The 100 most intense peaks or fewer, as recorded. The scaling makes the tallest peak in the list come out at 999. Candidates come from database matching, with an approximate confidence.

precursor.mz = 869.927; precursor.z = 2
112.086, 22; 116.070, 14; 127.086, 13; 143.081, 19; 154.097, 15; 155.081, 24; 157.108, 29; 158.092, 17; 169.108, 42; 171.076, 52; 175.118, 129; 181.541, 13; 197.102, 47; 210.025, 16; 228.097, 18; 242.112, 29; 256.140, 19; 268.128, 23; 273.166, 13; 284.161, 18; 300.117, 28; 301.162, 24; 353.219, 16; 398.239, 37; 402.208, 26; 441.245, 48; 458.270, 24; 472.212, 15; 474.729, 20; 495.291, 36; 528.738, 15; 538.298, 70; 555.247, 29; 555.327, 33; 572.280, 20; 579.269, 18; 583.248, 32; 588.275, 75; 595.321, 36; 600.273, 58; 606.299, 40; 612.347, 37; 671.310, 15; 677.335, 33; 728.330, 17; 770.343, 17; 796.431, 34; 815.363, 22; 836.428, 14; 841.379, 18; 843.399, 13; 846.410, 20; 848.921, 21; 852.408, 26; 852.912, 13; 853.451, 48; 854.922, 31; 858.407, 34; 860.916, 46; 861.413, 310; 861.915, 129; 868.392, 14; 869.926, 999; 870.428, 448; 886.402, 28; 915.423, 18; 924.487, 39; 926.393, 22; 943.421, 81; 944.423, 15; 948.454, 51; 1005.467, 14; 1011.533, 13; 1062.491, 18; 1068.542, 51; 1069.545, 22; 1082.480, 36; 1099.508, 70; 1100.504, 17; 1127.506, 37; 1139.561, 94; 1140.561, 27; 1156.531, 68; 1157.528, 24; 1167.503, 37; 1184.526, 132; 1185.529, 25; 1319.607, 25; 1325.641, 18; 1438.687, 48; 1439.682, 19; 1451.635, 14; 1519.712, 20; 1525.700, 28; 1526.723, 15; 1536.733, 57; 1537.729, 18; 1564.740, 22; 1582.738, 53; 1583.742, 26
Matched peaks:
  175.12 y1
  458.27 y4
  555.33 y5
  612.35 y6
  796.43 y8
  853.45 y9
  924.49 y10
  1011.53 y11
  1068.54 y12
  1325.64 y15
  1438.69 y16
  1582.74 y18
  301.16 b3
  600.27 b6
  671.31 b7
  728.33 b8
  815.36 b9
  886.40 b10
  943.42 b11
  472.21 b11^2+
  528.74 b12^2+
  1127.51 b13
  1184.53 b14
  1451.64 b17
  1564.74 b18
  157.11 y1-H2O
  158.09 y1-NH3
  441.25 y4-NH3
  538.30 y5-NH3
  595.32 y6-NH3
  836.43 y9-NH3
  197.10 b2-NH3
  583.25 b6-NH3
  926.39 b11-NH3
  555.25 b13-H2O^2+
  1167.50 b14-NH3
  273.17 a3
  572.28 a6
  858.41 a10
  915.42 a11
  1099.51 a13
  1156.53 a14
  1536.73 a18
  860.92 precursor-H2O^2+
  861.41 precursor-NH3^2+
  869.93 precursor^2+
  127.09 int(GP-CO)
  143.08 int(P[Oxidation]G-CO)
  155.08 int(GP)
  171.08 int(P[Oxidation]G)
  242.11 int(AGP[Oxidation])
  268.13 int(GPP[Oxidation])
  284.16 int(P[Oxidation]GL)
  300.12 int(P[Oxidation]GE)
  112.09 imm. R-NH3
  861.92 precursor-NH3^2+ iso1
  870.43 precursor^2+ iso1
  944.42 b11 iso1
  1069.55 y12 iso1
  1100.50 a13 iso1
  1157.53 a14 iso1
  1185.53 b14 iso1
  1439.68 y16 iso1
  1537.73 a18 iso1
  1583.74 y18 iso1
Match: RGSP[Oxidation]GEAGSAGP[Oxidation]AGPP[Oxidation]GLR, probability 0.75; alternatively anything else, probability 0.25
Observed mass: 1737.839 Da

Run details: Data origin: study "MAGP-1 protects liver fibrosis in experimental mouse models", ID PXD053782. Species: Mus musculus. The study asks how loss of the microfibril protein MFAP-2 affects the extracellular matrix in fibrotic mouse liver. Livers from Mfap2 knockout mice and wild-type littermates, both given carbon tetrachloride (CCl4) for 8 weeks, were decellularized, and the insoluble matrisome of the scaffolds was compared by label-free proteomics. Cleavage enzyme: trypsin. The peptide ions were fragmented by HCD; the mass spectrometer was LTQ Orbitrap Elite.